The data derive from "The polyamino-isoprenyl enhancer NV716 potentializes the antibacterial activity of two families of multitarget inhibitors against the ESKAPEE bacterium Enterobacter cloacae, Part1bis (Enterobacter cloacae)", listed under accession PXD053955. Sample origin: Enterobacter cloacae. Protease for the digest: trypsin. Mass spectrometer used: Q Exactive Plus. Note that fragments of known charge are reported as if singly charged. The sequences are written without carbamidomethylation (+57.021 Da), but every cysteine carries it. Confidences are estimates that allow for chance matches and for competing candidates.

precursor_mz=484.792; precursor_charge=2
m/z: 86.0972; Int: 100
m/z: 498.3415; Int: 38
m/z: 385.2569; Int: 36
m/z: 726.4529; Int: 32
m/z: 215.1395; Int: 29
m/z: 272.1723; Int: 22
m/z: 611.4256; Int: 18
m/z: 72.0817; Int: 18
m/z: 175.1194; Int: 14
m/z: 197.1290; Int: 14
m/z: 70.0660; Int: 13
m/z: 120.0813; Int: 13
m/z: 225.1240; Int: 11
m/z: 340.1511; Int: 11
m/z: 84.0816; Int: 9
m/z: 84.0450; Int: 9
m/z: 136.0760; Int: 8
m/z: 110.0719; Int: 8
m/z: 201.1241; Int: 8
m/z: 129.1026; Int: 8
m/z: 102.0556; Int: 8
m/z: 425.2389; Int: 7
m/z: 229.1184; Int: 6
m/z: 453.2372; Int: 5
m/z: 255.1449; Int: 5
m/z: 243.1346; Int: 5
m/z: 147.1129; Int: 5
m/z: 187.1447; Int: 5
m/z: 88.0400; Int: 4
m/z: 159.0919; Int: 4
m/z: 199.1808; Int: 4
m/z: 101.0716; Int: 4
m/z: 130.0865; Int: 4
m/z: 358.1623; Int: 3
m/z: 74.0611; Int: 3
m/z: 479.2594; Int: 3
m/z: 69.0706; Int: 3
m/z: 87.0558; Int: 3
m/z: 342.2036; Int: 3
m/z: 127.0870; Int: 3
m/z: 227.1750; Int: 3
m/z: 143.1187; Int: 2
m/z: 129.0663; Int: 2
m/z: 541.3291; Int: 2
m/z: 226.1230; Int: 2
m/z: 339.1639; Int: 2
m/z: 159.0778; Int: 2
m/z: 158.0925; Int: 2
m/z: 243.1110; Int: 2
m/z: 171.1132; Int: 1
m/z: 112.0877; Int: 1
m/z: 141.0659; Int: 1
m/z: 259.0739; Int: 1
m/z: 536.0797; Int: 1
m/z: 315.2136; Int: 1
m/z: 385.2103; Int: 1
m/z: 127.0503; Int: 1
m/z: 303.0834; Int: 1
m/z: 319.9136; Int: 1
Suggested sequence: ELDLIIPR - 99%
Mods: none
Chemical formula: C44H77N11O13
Theoretical neutral mass: 967.5702 Da
Intensity explained: 73%
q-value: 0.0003
Ions assigned: imm P 70.0660; imm E-H2O 84.0450; imm L/I 86.0972; imm D 88.0400; a1 102.0556; imm R-NH3 112.0877; y1-NH3 158.0925; y1 175.1194; internal LI-CO 199.1808; internal LD-CO 201.1241; a2 215.1395; b2-H2O 225.1240; internal LI 227.1750; internal LD 229.1184; b2 243.1346; y2-NH3 255.1449; y2 272.1723; b3-H2O 340.1511; internal LDL 342.2036; b3 358.1623; y3 385.2569; b4-H2O 453.2372; y4 498.3415; y5 611.4256; y6 726.4529